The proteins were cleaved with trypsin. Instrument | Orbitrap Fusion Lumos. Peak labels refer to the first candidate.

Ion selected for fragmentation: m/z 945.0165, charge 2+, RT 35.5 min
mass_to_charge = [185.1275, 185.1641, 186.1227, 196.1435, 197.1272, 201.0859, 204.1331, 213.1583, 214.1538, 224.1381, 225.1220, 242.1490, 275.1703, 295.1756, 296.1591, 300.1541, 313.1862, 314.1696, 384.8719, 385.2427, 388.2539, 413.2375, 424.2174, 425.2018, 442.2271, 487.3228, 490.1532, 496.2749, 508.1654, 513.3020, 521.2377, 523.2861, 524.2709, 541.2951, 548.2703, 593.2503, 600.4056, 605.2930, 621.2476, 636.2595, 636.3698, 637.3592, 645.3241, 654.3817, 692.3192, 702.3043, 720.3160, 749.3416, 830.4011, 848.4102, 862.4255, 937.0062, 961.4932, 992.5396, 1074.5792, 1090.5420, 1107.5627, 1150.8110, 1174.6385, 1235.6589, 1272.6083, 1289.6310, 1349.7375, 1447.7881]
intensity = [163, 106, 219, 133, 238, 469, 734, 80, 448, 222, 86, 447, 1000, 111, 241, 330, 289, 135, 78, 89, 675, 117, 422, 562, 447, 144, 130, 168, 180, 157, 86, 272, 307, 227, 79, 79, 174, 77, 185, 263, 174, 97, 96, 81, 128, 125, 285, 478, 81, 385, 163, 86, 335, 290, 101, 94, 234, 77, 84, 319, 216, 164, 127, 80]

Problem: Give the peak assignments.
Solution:
y2 +GK 204.1331
y3 +A 275.1703
y4 +I 388.2539
y5 +V 487.3228
y6 +L 600.4056
y10 992.5396
y11 +N[Deamidated] 1107.5627
y12 +K 1235.6589
b2 +QL 242.1490
b3 +A 313.1862
b4 +E 442.2271
b5 +V 541.2951
b6 +I 654.3817
b12 1289.6310
b12²⁺ 645.3241
y2-H2O 186.1227
y11-NH3 1090.5420
b2-H2O 224.1381
b2-NH3 225.1220
b3-H2O 295.1756
b3-NH3 296.1591
b4-H2O 424.2174
b4-NH3 425.2018
b5-H2O 523.2861
b5-NH3 524.2709
b6-H2O 636.3698
b6-NH3 637.3592
b12-NH3 1272.6083
a2 214.1538
a5 513.3020
internal-LA 185.1275
internal-VI-CO 185.1641
internal-AE 201.0859
internal-VI 213.1583
internal-AEV 300.1541
internal-LAE 314.1696
internal-LAEV 413.2375

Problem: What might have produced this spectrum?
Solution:
- QLAEVIKN[Deamidated]GGYDLVIAGK (firm, 99%)

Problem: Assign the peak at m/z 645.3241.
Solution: The m/z 645.3241 peak is b12²⁺, meaning the first 12 residues (QLAEVIKNGGYD), charge 2+.

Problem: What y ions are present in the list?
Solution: y2, y3, y4, y5, y6, y10, y11 and y12.

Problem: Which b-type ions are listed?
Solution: b2, b3, b4, b5, b6 and b12.

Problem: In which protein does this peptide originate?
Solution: Electron transfer flavoprotein subunit beta (Fjoh_1474, A5FJW1), residues 98 to 115.